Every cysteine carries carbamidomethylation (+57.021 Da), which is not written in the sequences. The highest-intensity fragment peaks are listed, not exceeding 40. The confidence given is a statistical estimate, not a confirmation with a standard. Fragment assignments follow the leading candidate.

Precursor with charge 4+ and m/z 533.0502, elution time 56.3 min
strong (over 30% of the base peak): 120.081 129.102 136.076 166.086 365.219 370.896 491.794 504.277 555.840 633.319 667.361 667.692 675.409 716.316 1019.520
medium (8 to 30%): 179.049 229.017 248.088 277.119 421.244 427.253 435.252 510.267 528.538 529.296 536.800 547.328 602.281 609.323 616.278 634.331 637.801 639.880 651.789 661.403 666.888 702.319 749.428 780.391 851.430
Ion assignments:
y(4)	504.277
y(5)	633.319
y(6)	780.391
y(7)	851.430
y(9)	1019.520
y(9)(2+)	510.267
y(17)(3+)	667.692
b(9)(2+)	555.840
b(9)(3+)	370.896
b(11)(2+)	639.880
b(12)(2+)	675.409
y(11)-H2O(2+)	602.281
b(9)-NH3(2+)	547.328
b(12)-NH3(2+)	666.888
precursor-H2O(4+)	528.538
int. FE	277.119
imm F	120.081
Candidate: KIQLLRRSDPAAFESRLE (probable, 90%)
PTMs: none
Molecular formula: C93H157N29O28
Mass error: -1.7 ppm
Bond coverage: 6 of 17
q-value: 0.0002
Species: Homo sapiens
Residues whose order the peaks leave open: I2-D9, P10-A11, S15-E18

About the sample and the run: Species sampled: Homo sapiens. The sample: material: frontal cortex; clinical group: Alzheimer's disease. The proteins had been digested by Lys-N. Instrument: Orbitrap Eclipse; fragmentation: HCD.